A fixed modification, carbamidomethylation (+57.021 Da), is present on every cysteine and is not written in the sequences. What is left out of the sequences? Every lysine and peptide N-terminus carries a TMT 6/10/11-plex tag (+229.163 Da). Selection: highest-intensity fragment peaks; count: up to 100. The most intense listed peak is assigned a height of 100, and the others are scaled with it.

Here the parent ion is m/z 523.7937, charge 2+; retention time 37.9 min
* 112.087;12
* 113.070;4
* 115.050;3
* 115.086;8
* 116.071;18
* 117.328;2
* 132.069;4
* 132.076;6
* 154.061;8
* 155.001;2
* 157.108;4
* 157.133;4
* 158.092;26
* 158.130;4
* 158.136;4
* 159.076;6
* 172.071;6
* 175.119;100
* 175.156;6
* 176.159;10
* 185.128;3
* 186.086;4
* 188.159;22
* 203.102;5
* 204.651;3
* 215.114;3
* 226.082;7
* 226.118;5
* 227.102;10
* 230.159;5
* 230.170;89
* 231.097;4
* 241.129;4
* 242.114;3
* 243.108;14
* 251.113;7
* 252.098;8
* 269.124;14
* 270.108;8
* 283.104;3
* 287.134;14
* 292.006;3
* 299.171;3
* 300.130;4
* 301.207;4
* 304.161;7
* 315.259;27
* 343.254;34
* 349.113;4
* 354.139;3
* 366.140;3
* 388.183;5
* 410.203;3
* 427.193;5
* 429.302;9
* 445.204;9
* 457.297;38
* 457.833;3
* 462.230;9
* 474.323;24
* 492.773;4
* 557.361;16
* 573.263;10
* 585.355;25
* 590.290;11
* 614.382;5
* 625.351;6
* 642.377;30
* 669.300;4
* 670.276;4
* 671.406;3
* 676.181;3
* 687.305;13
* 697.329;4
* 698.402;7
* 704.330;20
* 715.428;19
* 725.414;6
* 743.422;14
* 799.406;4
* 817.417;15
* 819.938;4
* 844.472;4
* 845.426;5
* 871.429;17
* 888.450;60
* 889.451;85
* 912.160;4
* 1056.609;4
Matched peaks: 175.119 (y1); 304.161 (y2); 462.230 (y4); 590.290 (y5); 704.330 (y6); 343.254 (b1); 457.297 (b2); 585.355 (b3); 642.377 (b4); 743.422 (b5); 157.108 (y1-H2O); 158.092 (y1-NH3); 287.134 (y2-NH3); 388.183 (y3-NH3); 445.204 (y4-NH3); 573.263 (y5-NH3); 687.305 (y6-NH3); 625.351 (b4-NH3); 725.414 (b5-H2O); 315.259 (a1); 429.302 (a2); 557.361 (a3); 614.382 (a4); 715.428 (a5); 300.130 (int. NQG); 112.087 (immonium R-NH3); 230.170 (whole tag)
Peptide: LNQGTER
Reliability: near certain, 99%
Error: +0.9 ppm; Explained intensity: 52%; Bond coverage: 6 of 6; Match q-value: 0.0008; Source protein: NADPH--cytochrome P450 reductase (POR, P16435); Protein positions: 292-298; Neutral mass: 1045.573 Da

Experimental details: Source species: Homo sapiens. Digestion enzyme: trypsin. The measurements were made on Q Exactive.